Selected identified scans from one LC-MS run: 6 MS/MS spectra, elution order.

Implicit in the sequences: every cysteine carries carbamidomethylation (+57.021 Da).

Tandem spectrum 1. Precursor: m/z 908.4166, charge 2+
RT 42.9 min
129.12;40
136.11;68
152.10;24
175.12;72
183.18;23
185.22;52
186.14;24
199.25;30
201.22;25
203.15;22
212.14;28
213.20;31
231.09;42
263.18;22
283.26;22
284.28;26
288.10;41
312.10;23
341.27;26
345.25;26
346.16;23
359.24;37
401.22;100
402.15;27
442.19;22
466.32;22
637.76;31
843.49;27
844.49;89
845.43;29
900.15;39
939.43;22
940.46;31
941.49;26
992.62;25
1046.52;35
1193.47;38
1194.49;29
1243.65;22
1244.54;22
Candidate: TEGATVFGYQVM[Oxidation]DPER - 0.90
Annotated peaks: {"y(3)": 401.22, "y(1)": 175.12, "imm Y": 136.11, "b(2)": 231.09, "b(3)": 288.10, "b(4)": 359.24, "y(3) iso1": 402.15, "b(4)-H2O": 341.27, "b(5)-H2O": 442.19, "a(2)": 203.15}

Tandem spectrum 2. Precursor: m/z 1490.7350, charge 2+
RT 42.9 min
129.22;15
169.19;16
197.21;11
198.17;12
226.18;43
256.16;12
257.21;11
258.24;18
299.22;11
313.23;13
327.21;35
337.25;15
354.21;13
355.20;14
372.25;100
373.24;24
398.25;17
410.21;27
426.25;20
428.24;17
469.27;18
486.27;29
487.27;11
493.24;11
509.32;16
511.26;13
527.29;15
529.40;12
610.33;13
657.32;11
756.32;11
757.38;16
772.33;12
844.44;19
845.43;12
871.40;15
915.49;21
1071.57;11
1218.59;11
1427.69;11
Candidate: VPTGATTQDAEVDDAKYGFVASGTLNPQK - 0.90
Annotated peaks: {"y(3)": 372.25, "a(4)": 327.21, "y(4)": 486.27, "y(3) iso1": 373.24, "y(9)": 915.49, "b(5)": 426.25, "y(8)": 844.44, "y(4)-NH3": 469.27, "y(2)-NH3": 258.24, "a(5)": 398.25, "b(6)-H2O": 509.32, "y(7)": 757.38, "a(2)": 169.19, "b(4)-H2O": 337.25, "b(6)": 527.29, "b(9)": 871.40, "b(4)": 355.20, "y(3)-H2O": 354.21, "b(7)-H2O": 610.33, "y(8) iso1": 845.43, "b(2)": 197.21, "b(8)": 756.32, "y(4) iso1": 487.27, "b(11)": 1071.57, "y(12)": 1218.59}

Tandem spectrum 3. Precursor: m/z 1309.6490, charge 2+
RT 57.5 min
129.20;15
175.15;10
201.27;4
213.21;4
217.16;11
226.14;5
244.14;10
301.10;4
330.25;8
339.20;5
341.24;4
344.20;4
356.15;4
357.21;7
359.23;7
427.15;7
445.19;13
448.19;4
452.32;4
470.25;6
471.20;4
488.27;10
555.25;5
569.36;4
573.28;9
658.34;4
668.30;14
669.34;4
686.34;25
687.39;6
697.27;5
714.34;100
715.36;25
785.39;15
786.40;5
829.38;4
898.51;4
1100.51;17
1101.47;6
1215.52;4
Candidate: TDLDKLVIEM[Oxidation]ETNGTIDPEEAIR - 0.99
Annotated peaks: {"y(6)": 714.34, "y(6) iso1": 715.36, "b(6)": 686.34, "y(10)": 1100.51, "b(7)": 785.39, "b(6)-H2O": 668.30, "b(4)": 445.19, "b(2)": 217.16, "y(1)": 175.15, "y(4)": 488.27, "b(5)": 573.28, "b(3)": 330.25, "b(4)-H2O": 427.15, "y(3)": 359.23, "y(10) iso1": 1101.47, "y(4)-H2O": 470.25, "b(6) iso1": 687.39, "y(6)-NH3": 697.27, "b(5)-H2O": 555.25, "b(7) iso1": 786.40, "y(3)-H2O": 341.24, "y(7)": 829.38, "b(8)": 898.51}

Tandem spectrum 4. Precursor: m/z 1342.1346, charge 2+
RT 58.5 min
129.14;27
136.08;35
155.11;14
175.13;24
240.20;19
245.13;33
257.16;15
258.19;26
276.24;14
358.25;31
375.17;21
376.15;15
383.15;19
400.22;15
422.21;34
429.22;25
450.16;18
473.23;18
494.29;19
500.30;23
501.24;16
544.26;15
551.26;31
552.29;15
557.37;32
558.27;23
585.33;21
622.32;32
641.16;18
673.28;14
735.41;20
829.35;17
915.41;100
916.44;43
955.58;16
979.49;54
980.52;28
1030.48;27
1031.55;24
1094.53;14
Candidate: YTQGVDEQGNAIDVVDPM[Oxidation]LAEFQK - 0.90
Annotated peaks: {"y(8)": 979.49, "y(3)": 422.21, "y(5)": 622.32, "y(4)": 551.26, "y(8) iso1": 980.52, "y(1)-H2O": 129.14, "y(2)-NH3": 258.19, "b(3)-H2O": 375.17, "y(6)": 735.41, "b(4)": 450.16, "y(2)-H2O": 257.16, "y(4) iso1": 552.29, "y(9)": 1094.53}

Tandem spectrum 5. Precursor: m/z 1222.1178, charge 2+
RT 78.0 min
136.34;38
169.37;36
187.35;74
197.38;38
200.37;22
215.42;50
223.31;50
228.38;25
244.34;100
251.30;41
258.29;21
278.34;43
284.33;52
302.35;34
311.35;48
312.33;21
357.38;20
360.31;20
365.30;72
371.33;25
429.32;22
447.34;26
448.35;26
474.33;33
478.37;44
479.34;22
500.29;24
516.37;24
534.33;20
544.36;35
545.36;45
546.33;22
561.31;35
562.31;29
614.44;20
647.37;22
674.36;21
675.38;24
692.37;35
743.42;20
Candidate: TISYNLPVYNAFGM[Oxidation]IEQEIPK - 0.90
Annotated peaks: {"y(2)": 244.34, "a(2)": 187.35, "b(3)-H2O": 284.33, "b(2)": 215.42, "imm Y": 136.34, "b(5)-H2O": 561.31, "b(6)": 692.37, "b(3)": 302.35, "b(4)-H2O": 447.34, "b(6)-NH3": 675.38, "b(6)-H2O": 674.36, "y(5)": 614.44, "y(3)": 357.38, "y(6)": 743.42}

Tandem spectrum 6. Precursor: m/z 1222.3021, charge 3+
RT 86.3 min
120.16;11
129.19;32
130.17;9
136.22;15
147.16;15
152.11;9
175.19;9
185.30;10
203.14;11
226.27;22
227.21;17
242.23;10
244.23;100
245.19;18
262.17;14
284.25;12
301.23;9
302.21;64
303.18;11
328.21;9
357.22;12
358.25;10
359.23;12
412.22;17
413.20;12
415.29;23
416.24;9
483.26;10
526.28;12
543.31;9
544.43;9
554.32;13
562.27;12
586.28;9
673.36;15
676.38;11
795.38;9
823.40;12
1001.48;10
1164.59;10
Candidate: SDVLFNFNKATLKPEGQAALDQLYSQLSNLDPK - 0.90
Annotated peaks: {"y(2)": 244.23, "b(3)": 302.21, "y(1)-H2O": 129.19, "b(4)": 415.29, "y(2)-H2O": 226.27, "b(7)^2": 412.22, "y(6)": 673.36, "imm Y": 136.22, "y(1)": 147.16, "b(5)": 562.27, "b(3)-H2O": 284.25, "y(3)": 359.23, "b(7)": 823.40, "imm F": 120.16, "b(6)": 676.38, "b(2)": 203.14, "y(9)": 1001.48, "y(10)": 1164.59, "a(2)": 175.19, "y(5)": 586.28}

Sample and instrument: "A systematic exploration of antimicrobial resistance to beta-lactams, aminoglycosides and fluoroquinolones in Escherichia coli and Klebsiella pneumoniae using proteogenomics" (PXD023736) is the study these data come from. The specimen is from Escherichia coli. Overnight Mueller-Hinton II broth cultures pelleted; lysis in deoxycholate buffer with heat and sonication, reduction, alkylation, acetone precipitation, trypsin digestion; nano-LC C18 90-min gradient, Orbitrap Fusion Lumos DDA, HCD with ion trap MS/MS. Sample details: material: cell pellet; medium: Mueller-Hinton II broth; time: overnight culture. enzyme=trypsin. Instrument: Orbitrap Fusion Lumos, HCD. Fragment masses are of low resolution, good to about 0.5 m/z.